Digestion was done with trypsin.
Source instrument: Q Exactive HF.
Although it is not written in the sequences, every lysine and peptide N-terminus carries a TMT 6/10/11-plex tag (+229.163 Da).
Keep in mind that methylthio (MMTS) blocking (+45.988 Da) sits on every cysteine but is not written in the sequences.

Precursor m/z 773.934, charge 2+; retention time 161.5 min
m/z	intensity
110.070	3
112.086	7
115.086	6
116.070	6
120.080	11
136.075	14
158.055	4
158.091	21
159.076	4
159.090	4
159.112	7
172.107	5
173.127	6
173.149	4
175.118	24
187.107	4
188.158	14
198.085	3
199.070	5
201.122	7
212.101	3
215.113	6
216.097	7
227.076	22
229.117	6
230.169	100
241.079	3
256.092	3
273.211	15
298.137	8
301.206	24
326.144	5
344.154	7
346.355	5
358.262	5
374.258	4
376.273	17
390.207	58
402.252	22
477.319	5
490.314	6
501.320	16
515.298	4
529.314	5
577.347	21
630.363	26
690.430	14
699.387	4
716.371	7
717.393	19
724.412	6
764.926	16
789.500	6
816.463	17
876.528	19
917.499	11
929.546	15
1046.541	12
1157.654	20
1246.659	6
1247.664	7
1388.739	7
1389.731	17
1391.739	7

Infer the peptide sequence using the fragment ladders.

With a charge of 2+, the precursor at m/z 773.934 amounts to 1545.853 Da as a neutral molecule.

y series from the C-terminal end, starting value H2O + H+ (19.018):
y1 175.118: +156.100 = R
y? 390.207: +215.089 = perhaps N + T, or Q + S (order unknown)
y? 917.499: +527.292 = a gap, not read here
y? 1046.541: +129.042 = tentatively E
y? 1246.659: +200.118 = perhaps L/I + S, or T + V (order unknown)
From the last y ion up to MH+: 300.20 = A with the terminal +229.16

In the b series, reading runs from the N-terminus and begins at a proton (1.007):
b1 301.206: +300.199 = A with the terminal +229.16
b2 402.252: +101.046 = T
b3 501.320: +99.068 = V
b4 630.363: +129.043 = tentatively E
b5 717.393: +87.030 = S
b6 816.463: +99.070 = V
b7 929.546: +113.083 = L/I
b9 1157.654: +228.108 = perhaps D + L/I, or E + V, or M + P (order unknown)

Combined: ATV[gap 129.043]SVL[gap 228.108][gap 215.089]R. These steps give only the mass of each gap. L = Leu or Ile.

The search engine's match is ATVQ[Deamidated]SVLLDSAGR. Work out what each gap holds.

Gap 129.043 -> Q[Deamidated] (129.043)
Gap 228.108 -> LD (228.111)
Gap 215.089 -> SAG (215.091)
The peptide's calculated mass is 1545.857 Da.

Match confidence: 0.99
Peak labels: 175.118 [y1], 390.207 [y4], 917.499 [y9], 1046.541 [y10], 1246.659 [y12], 301.206 [b1], 402.252 [b2], 501.320 [b3], 630.363 [b4], 717.393 [b5], 816.463 [b6], 929.546 [b7], 1157.654 [b9], 158.091 [y1-NH3], 215.113 [y2-NH3], 699.387 [b5-H2O], 273.211 [a1], 374.258 [a2], 764.926 [precursor-H2O++], 159.076 [internal-SA], 159.112 [internal-SV-CO], 173.127 [internal-TV-CO], 187.107 [internal-SV], 198.085 [internal-SAG-H2O], 201.122 [internal-TV], 216.097 [internal-SAG], 229.117 [internal-VQ[Deamidated]], 112.086 [imm R-NH3], 230.169 [intact tag], 1247.664 [y12 isotope]